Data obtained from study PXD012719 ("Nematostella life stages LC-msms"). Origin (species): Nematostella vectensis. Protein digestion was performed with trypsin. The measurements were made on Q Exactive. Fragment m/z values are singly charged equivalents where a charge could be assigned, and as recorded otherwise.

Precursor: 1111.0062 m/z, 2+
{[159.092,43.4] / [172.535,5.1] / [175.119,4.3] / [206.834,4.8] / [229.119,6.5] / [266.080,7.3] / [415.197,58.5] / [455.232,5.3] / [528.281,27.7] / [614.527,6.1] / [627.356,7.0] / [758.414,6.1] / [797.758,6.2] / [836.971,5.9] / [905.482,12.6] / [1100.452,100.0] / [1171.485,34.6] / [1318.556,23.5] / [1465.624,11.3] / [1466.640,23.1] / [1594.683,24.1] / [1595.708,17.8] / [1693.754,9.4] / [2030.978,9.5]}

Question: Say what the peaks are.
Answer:
175.119 → y1
1100.452 → y8
1171.485 → y9
1318.556 → y10
1465.624 → y11
229.119 → b2
415.197 → b3
528.281 → b4
627.356 → b5
159.092 → imm. W

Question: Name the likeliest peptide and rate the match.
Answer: DLWLVEFFAPWC[+57.0215]GHC[+57.0215]QR, 99%

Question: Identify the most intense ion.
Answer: m/z 1100.452 corresponds to y8, i.e. the last 8 residues (PWCGHCQR), charge 1+.

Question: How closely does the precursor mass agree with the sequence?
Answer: Calc. m/z 1111.0089, error -2.5 ppm.

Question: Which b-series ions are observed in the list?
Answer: b2, b3, b4 and b5.